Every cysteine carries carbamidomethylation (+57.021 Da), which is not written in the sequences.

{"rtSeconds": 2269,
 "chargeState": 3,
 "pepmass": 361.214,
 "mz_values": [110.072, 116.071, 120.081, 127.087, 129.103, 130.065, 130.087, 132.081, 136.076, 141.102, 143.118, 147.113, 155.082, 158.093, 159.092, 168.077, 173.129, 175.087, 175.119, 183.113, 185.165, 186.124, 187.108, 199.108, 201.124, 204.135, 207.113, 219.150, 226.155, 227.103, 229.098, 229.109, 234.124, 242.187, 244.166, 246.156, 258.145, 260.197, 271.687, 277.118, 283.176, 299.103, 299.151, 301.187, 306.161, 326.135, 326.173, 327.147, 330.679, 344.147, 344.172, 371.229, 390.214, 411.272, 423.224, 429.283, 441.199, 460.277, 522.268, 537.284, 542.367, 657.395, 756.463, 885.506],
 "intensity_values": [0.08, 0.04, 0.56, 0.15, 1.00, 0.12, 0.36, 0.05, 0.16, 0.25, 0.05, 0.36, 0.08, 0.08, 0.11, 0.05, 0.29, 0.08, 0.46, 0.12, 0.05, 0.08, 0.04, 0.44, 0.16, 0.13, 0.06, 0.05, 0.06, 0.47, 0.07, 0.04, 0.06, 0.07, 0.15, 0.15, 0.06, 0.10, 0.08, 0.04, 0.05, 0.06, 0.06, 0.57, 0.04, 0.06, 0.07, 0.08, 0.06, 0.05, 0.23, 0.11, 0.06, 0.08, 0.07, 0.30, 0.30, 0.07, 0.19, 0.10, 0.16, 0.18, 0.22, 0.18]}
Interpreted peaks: 147.113 y1, 244.166 y2, 301.187 y3, 429.283 y4, 542.367 y5, 271.687 y5++, 657.395 y6, 756.463 y7, 885.506 y8, 326.173 b3, 129.103 y1-H2O, 130.087 y1-NH3, 226.155 y2-H2O, 283.176 y3-H2O, 411.272 y4-H2O, 326.135 int(EVD-H2O), 344.147 int(EVD), 441.199 int(PEVD)
ID: VPEVDIKGPK
Reliability: very high, 99%
Elemental formula: C49H84N12O15 | Explained intensity: 42% | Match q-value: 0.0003 | From protein: AHNAK nucleoprotein (Ahnak, E9Q616) | Species: Mus musculus

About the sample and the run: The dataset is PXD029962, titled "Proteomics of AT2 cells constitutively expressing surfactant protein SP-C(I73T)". The sample was taken from Mus musculus. Experimental condition: strain: C57BL/6J; material: isolated lung alveolar type 2 cells; genotype: Sftpc I73T knock-in (I73T/CreERT). Digestion enzyme: trypsin. Acquisition: HCD on Q Exactive HF.